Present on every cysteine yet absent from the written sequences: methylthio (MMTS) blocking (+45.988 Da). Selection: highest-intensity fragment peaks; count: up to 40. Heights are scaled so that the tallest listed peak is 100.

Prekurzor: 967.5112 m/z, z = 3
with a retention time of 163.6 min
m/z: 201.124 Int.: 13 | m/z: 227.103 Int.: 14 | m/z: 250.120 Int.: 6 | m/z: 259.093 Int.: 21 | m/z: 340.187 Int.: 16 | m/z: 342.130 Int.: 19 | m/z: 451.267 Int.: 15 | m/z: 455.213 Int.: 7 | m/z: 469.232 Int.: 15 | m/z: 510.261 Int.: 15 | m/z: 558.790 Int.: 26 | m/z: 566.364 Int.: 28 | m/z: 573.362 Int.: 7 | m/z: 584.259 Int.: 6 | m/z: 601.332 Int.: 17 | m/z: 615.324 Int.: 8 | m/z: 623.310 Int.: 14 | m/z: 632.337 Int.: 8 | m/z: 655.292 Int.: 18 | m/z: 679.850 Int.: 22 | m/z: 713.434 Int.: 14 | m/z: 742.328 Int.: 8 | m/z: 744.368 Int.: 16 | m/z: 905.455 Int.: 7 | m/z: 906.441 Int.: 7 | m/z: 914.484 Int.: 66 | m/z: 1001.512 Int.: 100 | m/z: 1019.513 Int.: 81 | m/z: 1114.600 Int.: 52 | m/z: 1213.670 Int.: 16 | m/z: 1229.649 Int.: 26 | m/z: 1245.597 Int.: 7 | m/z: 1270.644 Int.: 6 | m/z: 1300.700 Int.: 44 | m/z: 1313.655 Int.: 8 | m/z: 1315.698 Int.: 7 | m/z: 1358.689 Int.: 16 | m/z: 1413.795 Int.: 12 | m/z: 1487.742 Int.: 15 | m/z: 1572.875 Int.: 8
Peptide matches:
- ISLHPIEDNPIEEISVLSPEDLEAIK: 99%
Theoretical neutral mass: 2899.5066 Da
Error: +1.8 ppm
Share of listed intensity explained: 82%
Backbone bonds with an ion: 13 of 25
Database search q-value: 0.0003
Organism: Homo sapiens
Neutral mass: 2899.512 Da
Peaks accounted for:
m/z: 201.124 Int.: 13 [b2] | m/z: 227.103 Int.: 14 [int(PE)] | m/z: 250.120 Int.: 6 [unknown] | m/z: 259.093 Int.: 21 [int(EE)] | m/z: 340.187 Int.: 16 [int(PIE)] | m/z: 342.130 Int.: 19 [int(PED)] | m/z: 451.267 Int.: 15 [b4] | m/z: 455.213 Int.: 7 [int(PIED)] | m/z: 469.232 Int.: 15 [int(PIEE)] | m/z: 510.261 Int.: 15 [b9^2] | m/z: 558.790 Int.: 26 [b10^2] | m/z: 566.364 Int.: 28 [unknown] | m/z: 573.362 Int.: 7 [y5] | m/z: 584.259 Int.: 6 [int(PEDLE)] | m/z: 601.332 Int.: 17 [unknown] | m/z: 615.324 Int.: 8 [b11^2] | m/z: 623.310 Int.: 14 [unknown] | m/z: 632.337 Int.: 8 [unknown] | m/z: 655.292 Int.: 18 [int(PEDLEA)] | m/z: 679.850 Int.: 22 [b12^2] | m/z: 713.434 Int.: 14 [unknown] | m/z: 742.328 Int.: 8 [unknown] | m/z: 744.368 Int.: 16 [b13^2] | m/z: 905.455 Int.: 7 [unknown] | m/z: 906.441 Int.: 7 [unknown] | m/z: 914.484 Int.: 66 [y8] | m/z: 1001.512 Int.: 100 [y9] | m/z: 1019.513 Int.: 81 [b9] | m/z: 1114.600 Int.: 52 [y10] | m/z: 1213.670 Int.: 16 [y11] | m/z: 1229.649 Int.: 26 [b11] | m/z: 1245.597 Int.: 7 [unknown] | m/z: 1270.644 Int.: 6 [unknown] | m/z: 1300.700 Int.: 44 [y12] | m/z: 1313.655 Int.: 8 [unknown] | m/z: 1315.698 Int.: 7 [unknown] | m/z: 1358.689 Int.: 16 [b12] | m/z: 1413.795 Int.: 12 [y13] | m/z: 1487.742 Int.: 15 [b13] | m/z: 1572.875 Int.: 8 [unknown]

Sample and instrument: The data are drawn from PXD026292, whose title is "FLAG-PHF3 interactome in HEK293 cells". Organism of origin: Homo sapiens. Peptides were generated by digestion with trypsin. Acquisition details: instrument Q Exactive, fragmentation HCD.